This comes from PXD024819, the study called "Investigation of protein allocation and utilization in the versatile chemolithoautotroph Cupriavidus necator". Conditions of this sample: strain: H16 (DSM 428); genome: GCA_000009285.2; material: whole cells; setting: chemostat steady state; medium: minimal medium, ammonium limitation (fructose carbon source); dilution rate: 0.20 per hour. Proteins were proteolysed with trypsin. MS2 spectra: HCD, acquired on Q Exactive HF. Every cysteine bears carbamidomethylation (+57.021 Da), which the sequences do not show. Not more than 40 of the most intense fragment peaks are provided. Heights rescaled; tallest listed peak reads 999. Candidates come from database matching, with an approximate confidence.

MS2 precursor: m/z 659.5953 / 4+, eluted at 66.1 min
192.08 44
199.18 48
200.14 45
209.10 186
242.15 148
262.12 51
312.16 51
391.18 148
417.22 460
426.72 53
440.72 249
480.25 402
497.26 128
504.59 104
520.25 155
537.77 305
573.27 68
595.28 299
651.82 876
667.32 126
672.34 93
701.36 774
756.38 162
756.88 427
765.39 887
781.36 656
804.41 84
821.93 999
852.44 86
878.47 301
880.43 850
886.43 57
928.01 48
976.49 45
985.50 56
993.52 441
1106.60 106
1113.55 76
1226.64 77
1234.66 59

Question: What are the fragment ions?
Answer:
- y4, 417.22
- y9++, 480.25
- y10++, 537.77
- y11++, 595.28
- y12++, 651.82
- y13++, 701.36
- y14++, 765.39
- y15++, 821.93
- y16++, 878.47
- y17++, 928.01
- b2, 209.10
- b5, 520.25
- b6, 667.32
- b7, 781.36
- b7++, 391.18
- b8, 880.43
- b8++, 440.72
- b9, 993.52
- b9++, 497.26
- b10, 1106.60
- b11, 1234.66
- y14-H2O++, 756.38
- y14-NH3++, 756.88
- b9-NH3, 976.49
- a8, 852.44
- LQ internal, 242.15
- FN internal, 262.12
- PDV internal, 312.16
- PDVFN internal, 573.27
- PDVFNV internal, 672.34

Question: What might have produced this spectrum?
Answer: AHPDVFNVLLQVLDDGRLTDGQGR, very strong, 99%

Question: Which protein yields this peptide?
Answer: Chaperone protein ClpB (clpB1, Q0K9H5), residues 685 to 708.

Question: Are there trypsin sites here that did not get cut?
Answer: The peptide has 1, after R17.

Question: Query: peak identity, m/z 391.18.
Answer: Ion: b7++. m/z: 391.18. Corresponds to the first 7 residues (AHPDVFN), charge 2+.